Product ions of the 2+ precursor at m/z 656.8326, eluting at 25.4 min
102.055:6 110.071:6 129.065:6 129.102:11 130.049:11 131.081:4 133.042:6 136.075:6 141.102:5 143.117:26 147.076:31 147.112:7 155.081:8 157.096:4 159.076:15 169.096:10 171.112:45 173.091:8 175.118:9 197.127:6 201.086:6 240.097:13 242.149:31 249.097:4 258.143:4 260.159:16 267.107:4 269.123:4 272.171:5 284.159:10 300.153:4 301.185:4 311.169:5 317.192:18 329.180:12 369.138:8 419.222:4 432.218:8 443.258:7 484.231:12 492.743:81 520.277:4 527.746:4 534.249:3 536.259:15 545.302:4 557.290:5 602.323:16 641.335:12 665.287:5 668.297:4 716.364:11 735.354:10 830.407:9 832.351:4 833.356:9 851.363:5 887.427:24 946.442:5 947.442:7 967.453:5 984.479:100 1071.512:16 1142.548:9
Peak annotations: 175.118 y1+ +R, 317.192 y3+ +AA, 432.218 y4+ +D, 545.302 y5+ +L, 602.323 y6+ +G, 716.364 y7+ +N, 830.407 y8+ +N, 887.427 y9+ +G, 984.479 y10+ +P, 492.743 y10++, 1071.512 y11+ +S, 536.259 y11++, 1142.548 y12+ +A, 171.112 b2+ +GL, 242.149 b3+ +A, 329.180 b4+ +S, 967.453 y10-NH3+, 484.231 y10-NH3++, 527.746 y11-NH3++, 311.169 b4-H2O+, 143.117 a2+, 301.185 a4+, 131.081 int AS-CO, 155.081 int PG, 159.076 int AS, 269.123 int PGN, 300.153 int LDA
Candidate: GLASPGNNGLDAAR
Match confidence: high
Modifications: none
Monoisotopic mass: 1311.6531 Da
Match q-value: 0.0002
Measured neutral mass: 1311.651 Da
Cleavage: one end was not made by the enzyme
Order not shown by the fragments: G1-L2

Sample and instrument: The specimen is from Actinia fragacea. Digestion enzyme: trypsin. Spectrometer: Q Exactive HF.